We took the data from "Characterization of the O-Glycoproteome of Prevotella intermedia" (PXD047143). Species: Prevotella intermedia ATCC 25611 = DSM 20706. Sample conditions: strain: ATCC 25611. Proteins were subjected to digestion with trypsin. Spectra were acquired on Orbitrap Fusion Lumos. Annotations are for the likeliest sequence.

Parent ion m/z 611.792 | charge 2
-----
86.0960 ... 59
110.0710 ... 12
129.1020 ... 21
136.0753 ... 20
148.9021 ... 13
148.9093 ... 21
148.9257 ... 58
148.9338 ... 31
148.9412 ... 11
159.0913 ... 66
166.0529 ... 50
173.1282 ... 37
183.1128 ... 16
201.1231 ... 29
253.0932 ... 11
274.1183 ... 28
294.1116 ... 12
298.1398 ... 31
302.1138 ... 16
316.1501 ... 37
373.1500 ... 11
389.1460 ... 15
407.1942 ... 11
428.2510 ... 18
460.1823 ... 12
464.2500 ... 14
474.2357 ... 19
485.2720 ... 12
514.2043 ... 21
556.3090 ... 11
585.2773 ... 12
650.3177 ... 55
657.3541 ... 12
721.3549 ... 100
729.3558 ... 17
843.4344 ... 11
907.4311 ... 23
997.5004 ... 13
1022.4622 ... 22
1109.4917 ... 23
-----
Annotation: 86.0960 = immonium L/I; 159.0913 = immonium W; 166.0529 = y1; 173.1282 = a2; 183.1128 = b2-H2O; 201.1231 = b2; 274.1183 = int(DW-CO); 294.1116 = y3; 298.1398 = b3-H2O; 302.1138 = int(DW); 316.1501 = b3; 373.1500 = int(DWA); 389.1460 = int(SDW); 407.1942 = y4; 428.2510 = int(ADKI); 460.1823 = int(SDWA); 650.3177 = y6; 657.3541 = y7-CH4SO; 721.3549 = y7; 843.4344 = y8-CH4SO; 907.4311 = y8; 1022.4622 = y9; 1109.4917 = y10
Hits:
1) LSDWADKIGAM[Oxidation] | 0.99
Mods: oxidation on M11 | Molecular formula: C53H83N13O18S | Monoisotopic mass: 1221.5700 Da | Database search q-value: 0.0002 | Measured neutral mass: 1221.569 Da | Specificity: one end was not made by the enzyme | Residues the ladder does not order: D6-K7, G9-A10